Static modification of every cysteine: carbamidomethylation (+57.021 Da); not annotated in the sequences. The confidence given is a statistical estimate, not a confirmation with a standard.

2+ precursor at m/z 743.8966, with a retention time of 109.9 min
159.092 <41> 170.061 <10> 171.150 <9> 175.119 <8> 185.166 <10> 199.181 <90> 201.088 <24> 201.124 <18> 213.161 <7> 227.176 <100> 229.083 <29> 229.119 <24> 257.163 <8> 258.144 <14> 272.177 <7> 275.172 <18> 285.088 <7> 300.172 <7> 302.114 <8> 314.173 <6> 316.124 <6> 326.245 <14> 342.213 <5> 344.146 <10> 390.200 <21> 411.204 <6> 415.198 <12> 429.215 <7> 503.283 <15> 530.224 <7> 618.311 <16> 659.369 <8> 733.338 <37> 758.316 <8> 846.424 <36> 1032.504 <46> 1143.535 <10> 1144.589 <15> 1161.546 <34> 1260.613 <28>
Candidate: LLVEWLDDIDQK
Chance of being right: 99%
Elemental formula: C68H107N15O22; Calculated monoisotopic mass: 1485.7715 Da; Bond coverage: 9 of 11; Residues the ladder does not order: Q11-K12
Fragment annotation: 159.09 Imm-W, 185.17 int. LV-CO, 199.18 a2, 201.12 int. VE-CO, 213.16 int. LV, 227.18 b2, 229.12 int. VE, 257.16 y2-H2O, 258.14 y2-NH3, 272.18 int. WL-CO, 275.17 y2, 300.17 int. WL, 326.25 b3, 344.15 int. LDD, 390.20 y3, 411.20 int. EWL-H2O, 415.20 y7-NH3^2+, 429.22 int. EWL, 503.28 y4, 530.22 int. WLDD, 618.31 y5, 733.34 y6, 846.42 y7, 1032.50 y8, 1143.54 y9-H2O, 1161.55 y9, 1260.61 y10

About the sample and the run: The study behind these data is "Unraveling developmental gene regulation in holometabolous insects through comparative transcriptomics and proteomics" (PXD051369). The sample was sourced from Bombyx mori. The sample: material: whole animal; time: pupa, day 3 post-pupation; stage: pupa. The digesting enzyme was trypsin. Fragment spectra were generated by HCD and measured on Orbitrap Exploris 480.